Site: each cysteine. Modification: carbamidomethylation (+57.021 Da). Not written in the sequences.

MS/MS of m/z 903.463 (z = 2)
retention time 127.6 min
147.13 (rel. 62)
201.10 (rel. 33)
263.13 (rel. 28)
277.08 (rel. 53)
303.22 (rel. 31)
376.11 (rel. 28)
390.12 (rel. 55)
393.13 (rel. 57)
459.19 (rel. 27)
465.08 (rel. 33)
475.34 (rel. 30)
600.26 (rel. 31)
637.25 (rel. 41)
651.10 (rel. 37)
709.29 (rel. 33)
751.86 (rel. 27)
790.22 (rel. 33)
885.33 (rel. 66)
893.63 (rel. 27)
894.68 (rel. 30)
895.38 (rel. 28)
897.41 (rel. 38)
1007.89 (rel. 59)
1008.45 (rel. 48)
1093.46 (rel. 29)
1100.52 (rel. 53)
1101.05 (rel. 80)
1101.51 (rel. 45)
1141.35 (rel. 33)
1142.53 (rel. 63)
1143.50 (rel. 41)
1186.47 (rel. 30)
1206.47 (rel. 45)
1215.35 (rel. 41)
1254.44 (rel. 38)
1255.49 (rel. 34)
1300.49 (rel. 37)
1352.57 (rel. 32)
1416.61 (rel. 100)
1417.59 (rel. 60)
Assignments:
277.08 → b2
303.22 → y2
390.12 → b3
459.19 → a4
475.34 → y4
600.26 → b5
709.29 → y13²⁺
894.68 → prec-H2O²⁺
895.38 → prec-NH3²⁺
1093.46 → y10
1206.47 → y11
1416.61 → y13
1417.59 → y13 iso1
Proposed sequence: M(ox)ELPIISSAM(ox)LIGDQR
Confidence: probable, 90%
Modifications: oxidation on M1 and oxidation on M10; Theoretical neutral mass: 1804.9063 Da; Share of listed intensity explained: 33%; Bond coverage: 6 of 15; Taxon: Mus musculus

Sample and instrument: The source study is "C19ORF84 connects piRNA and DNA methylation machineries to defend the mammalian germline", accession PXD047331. Material from Mus musculus was analysed. Proteins were proteolysed with trypsin. The peptide ions were fragmented by HCD; the mass spectrometer was Orbitrap Fusion Lumos. Fragments were measured at unit resolution, so match them within 0.5 m/z.